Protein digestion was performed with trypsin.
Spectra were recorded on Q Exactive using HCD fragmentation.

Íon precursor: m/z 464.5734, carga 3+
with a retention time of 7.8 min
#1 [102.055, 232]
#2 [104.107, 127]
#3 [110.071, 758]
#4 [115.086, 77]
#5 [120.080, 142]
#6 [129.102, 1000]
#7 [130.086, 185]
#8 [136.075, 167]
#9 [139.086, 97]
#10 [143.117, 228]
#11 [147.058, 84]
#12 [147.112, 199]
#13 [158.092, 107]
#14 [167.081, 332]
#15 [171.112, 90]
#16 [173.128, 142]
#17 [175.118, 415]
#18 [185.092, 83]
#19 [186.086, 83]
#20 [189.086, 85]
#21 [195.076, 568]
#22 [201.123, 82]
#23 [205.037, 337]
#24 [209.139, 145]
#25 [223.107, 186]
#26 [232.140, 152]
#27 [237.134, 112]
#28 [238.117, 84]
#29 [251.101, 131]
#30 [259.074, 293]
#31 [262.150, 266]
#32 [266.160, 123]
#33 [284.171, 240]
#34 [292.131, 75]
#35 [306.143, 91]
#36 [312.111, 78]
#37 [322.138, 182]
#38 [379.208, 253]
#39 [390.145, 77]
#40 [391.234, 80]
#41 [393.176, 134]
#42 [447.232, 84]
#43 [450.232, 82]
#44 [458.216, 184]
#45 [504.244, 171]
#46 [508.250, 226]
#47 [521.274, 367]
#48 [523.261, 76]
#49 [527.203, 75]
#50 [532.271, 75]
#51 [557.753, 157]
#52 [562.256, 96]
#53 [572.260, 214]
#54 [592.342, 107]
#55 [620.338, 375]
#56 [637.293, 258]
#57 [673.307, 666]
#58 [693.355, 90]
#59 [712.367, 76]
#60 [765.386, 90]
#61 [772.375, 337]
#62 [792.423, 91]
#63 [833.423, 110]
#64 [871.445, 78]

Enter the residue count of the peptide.
Residue count: 12.

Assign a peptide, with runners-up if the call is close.
KSYAAVVTNC(pam)HK
Match confidence: 90%

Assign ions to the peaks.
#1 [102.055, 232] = ?
#2 [104.107, 127] = ?
#3 [110.071, 758] = immonium H
#4 [115.086, 77] = ?
#5 [120.080, 142] = ?
#6 [129.102, 1000] = y1-H2O
#7 [130.086, 185] = y1-NH3
#8 [136.075, 167] = immonium Y
#9 [139.086, 97] = ?
#10 [143.117, 228] = ?
#11 [147.058, 84] = ?
#12 [147.112, 199] = y1
#13 [158.092, 107] = ?
#14 [167.081, 332] = ?
#15 [171.112, 90] = ?
#16 [173.128, 142] = ?
#17 [175.118, 415] = ?
#18 [185.092, 83] = ?
#19 [186.086, 83] = ?
#20 [189.086, 85] = ?
#21 [195.076, 568] = ?
#22 [201.123, 82] = ?
#23 [205.037, 337] = ?
#24 [209.139, 145] = ?
#25 [223.107, 186] = ?
#26 [232.140, 152] = ?
#27 [237.134, 112] = ?
#28 [238.117, 84] = ?
#29 [251.101, 131] = ?
#30 [259.074, 293] = ?
#31 [262.150, 266] = ?
#32 [266.160, 123] = y2-H2O
#33 [284.171, 240] = y2
#34 [292.131, 75] = ?
#35 [306.143, 91] = internal-YAA
#36 [312.111, 78] = ?
#37 [322.138, 182] = internal-SYA
#38 [379.208, 253] = ?
#39 [390.145, 77] = internal-TNC(pam)
#40 [391.234, 80] = ?
#41 [393.176, 134] = internal-SYAA
#42 [447.232, 84] = ?
#43 [450.232, 82] = b4
#44 [458.216, 184] = y3
#45 [504.244, 171] = b5-NH3
#46 [508.250, 226] = ?
#47 [521.274, 367] = b5
#48 [523.261, 76] = ?
#49 [527.203, 75] = internal-TNC(pam)H
#50 [532.271, 75] = ?
#51 [557.753, 157] = ?
#52 [562.256, 96] = ?
#53 [572.260, 214] = y4
#54 [592.342, 107] = a6
#55 [620.338, 375] = b6
#56 [637.293, 258] = ?
#57 [673.307, 666] = y5
#58 [693.355, 90] = ?
#59 [712.367, 76] = ?
#60 [765.386, 90] = ?
#61 [772.375, 337] = y6
#62 [792.423, 91] = ?
#63 [833.423, 110] = ?
#64 [871.445, 78] = y7

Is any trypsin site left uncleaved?
1 in total, after K1.

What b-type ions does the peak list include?
b4, b5 and b6.

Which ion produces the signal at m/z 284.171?
The peak at m/z 284.171 is assigned to y2, which represents the last 2 residues (HK), charge 1+.

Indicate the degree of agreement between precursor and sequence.
theoretical_mz=464.5748; error=-3.1 ppm.